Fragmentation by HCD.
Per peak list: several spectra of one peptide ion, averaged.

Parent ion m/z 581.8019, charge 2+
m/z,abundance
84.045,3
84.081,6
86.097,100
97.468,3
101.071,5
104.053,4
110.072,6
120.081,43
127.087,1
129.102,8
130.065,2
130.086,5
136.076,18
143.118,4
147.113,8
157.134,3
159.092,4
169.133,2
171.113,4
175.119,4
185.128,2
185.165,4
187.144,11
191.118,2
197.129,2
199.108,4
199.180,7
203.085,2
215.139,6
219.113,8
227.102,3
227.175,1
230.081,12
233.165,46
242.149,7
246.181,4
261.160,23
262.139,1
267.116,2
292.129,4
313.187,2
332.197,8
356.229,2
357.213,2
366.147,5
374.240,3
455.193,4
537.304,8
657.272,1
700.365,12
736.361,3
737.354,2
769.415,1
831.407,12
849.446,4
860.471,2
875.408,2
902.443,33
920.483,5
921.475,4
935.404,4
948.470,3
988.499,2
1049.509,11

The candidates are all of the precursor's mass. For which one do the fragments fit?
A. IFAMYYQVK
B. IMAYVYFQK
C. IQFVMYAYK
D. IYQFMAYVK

A.

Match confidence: 0.99
Peaks accounted for:
86.097  L/I immonium
233.165  a2
120.081  F immonium
902.443  y7
261.160  b2
136.076  Y immonium
831.407  y6
700.365  y5
1049.509  y8
147.113  y1
332.197  b3
129.102  y1-H2O
219.113  int. FA
537.304  y4
84.081  K-NH3 immonium
101.071  Q immonium
130.086  y1-NH3
366.147  int. AMY
455.193  int. YYQ
246.181  y2
292.129  int. YQ
104.053  M immonium
374.240  y3
84.045  Q-NH3 immonium
191.118  int. FA-CO
357.213  y3-NH3
356.229  y3-H2O
203.085  int. AM